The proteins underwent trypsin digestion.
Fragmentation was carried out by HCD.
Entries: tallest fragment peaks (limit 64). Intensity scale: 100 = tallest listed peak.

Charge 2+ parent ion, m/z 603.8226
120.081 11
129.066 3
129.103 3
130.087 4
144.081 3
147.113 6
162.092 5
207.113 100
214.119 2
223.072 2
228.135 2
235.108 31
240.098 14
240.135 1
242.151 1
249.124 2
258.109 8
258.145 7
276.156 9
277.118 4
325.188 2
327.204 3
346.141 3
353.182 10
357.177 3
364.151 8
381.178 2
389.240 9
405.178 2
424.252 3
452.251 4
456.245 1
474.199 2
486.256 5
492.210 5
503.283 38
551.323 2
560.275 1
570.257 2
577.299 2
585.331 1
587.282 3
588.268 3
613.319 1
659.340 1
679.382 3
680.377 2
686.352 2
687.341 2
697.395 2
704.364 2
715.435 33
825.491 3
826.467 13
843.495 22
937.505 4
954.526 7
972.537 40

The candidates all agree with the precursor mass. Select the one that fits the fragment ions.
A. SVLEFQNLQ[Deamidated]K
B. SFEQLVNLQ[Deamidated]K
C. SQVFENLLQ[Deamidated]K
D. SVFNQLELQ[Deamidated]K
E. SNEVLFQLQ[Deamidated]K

Option B. Count of matched b and y ions: 5 for A, 11 for B, 3 for C, 3 for D and 4 for E.

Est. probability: 0.99
Assigned peaks: immonium F at 120.081; y(1)-H2O at 129.103; y(1)-NH3 at 130.087; y(1) at 147.113; a(2) at 207.113; int. VN at 214.119; int. NL at 228.135; b(2) at 235.108; int. EQ-H2O at 240.098; int. QL at 242.151; int. FE-CO at 249.124; int. EQ at 258.109; y(2)-H2O at 258.145; y(2) at 276.156; int. FE at 277.118; int. LVN at 327.204; b(3)-H2O at 346.141; int. NLQ[Deamidated] at 357.177; b(3) at 364.151; y(3) at 389.240; int. FEQ at 405.178; int. VNLQ[Deamidated] at 456.245; b(4)-H2O at 474.199; y(4)-NH3 at 486.256; b(4) at 492.210; y(4) at 503.283; y(5)-NH3 at 585.331; b(5)-H2O at 587.282; b(5)-NH3 at 588.268; b(6)-H2O at 686.352; b(6)-NH3 at 687.341; b(6) at 704.364; y(6) at 715.435; y(7)-NH3 at 826.467; y(7) at 843.495; y(8)-H2O at 954.526; y(8) at 972.537